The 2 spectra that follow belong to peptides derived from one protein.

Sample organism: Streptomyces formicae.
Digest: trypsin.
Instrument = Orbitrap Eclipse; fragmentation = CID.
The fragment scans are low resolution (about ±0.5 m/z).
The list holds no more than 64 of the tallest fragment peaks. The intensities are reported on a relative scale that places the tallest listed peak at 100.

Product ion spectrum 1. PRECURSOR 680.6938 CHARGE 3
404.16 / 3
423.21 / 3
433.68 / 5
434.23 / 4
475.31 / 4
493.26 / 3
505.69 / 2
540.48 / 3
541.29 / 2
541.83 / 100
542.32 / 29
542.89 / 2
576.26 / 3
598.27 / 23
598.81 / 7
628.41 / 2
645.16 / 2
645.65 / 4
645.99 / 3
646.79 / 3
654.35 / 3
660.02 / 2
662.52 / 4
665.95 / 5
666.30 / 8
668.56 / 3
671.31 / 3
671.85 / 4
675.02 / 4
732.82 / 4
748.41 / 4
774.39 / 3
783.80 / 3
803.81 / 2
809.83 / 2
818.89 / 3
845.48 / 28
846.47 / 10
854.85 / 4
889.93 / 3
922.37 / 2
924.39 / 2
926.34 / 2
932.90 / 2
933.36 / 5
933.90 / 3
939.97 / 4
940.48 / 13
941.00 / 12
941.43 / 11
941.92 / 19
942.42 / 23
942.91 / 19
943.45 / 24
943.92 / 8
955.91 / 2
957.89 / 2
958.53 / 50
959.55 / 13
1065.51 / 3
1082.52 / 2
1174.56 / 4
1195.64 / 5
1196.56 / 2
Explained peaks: 404.16 is y4, 475.31 is y5, 576.26 is y6, 748.41 is y8, 845.48 is y9, 423.21 is y9++, 958.53 is y10, 1174.56 is y12, 434.23 is b1, 1082.52 is b6, 541.83 is b6++, 1195.64 is b7, 598.27 is b7++, 818.89 is b12++, 1065.51 is b6-NH3, 846.47 is y9 isotope, 959.55 is y10 isotope, 1196.56 is b7 isotope
Peptide candidates:
#1 [TMTpro]-ERFETDLPATTAAASR - confident

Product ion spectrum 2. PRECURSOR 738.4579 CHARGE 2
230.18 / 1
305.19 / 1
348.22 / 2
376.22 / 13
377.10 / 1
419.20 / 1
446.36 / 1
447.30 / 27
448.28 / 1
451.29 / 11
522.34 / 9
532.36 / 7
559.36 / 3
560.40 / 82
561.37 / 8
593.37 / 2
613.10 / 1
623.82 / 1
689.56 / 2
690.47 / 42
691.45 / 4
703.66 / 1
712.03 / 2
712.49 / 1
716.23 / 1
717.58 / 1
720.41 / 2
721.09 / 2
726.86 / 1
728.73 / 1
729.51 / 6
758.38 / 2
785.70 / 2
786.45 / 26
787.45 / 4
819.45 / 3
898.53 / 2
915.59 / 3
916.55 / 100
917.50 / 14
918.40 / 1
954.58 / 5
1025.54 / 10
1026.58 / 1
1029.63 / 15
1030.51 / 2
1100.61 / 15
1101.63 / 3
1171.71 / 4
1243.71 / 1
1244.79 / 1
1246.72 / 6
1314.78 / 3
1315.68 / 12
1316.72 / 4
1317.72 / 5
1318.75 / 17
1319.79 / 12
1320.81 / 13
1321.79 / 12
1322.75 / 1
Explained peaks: 451.29 is y1, 522.34 is y2, 593.37 is y3, 690.47 is y4, 819.45 is y5, 916.55 is y6, 1029.63 is y7, 1100.61 is y8, 376.22 is b1, 447.30 is b2, 560.40 is b3, 786.45 is b5, 954.58 is b7, 1025.54 is b8, 532.36 is a3, 729.51 is precursor-H2O++, 377.10 is b1 isotope, 448.28 is b2 isotope, 561.37 is b3 isotope, 691.45 is y4 isotope, 787.45 is b5 isotope, 917.50 is y6 isotope, 1026.58 is b8 isotope, 1030.51 is y7 isotope, 1101.63 is y8 isotope
Peptide candidates:
#1 [TMTpro]-AALPEPAAK[TMTpro] - confident

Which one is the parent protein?
Aminopeptidase N (KY5_1979c, A0A291Q691).

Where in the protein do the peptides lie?
ERFETDLPATTAAASR (495-510), AALPEPAAK (715-723).

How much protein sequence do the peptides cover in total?
25 out of 842 residues (3%).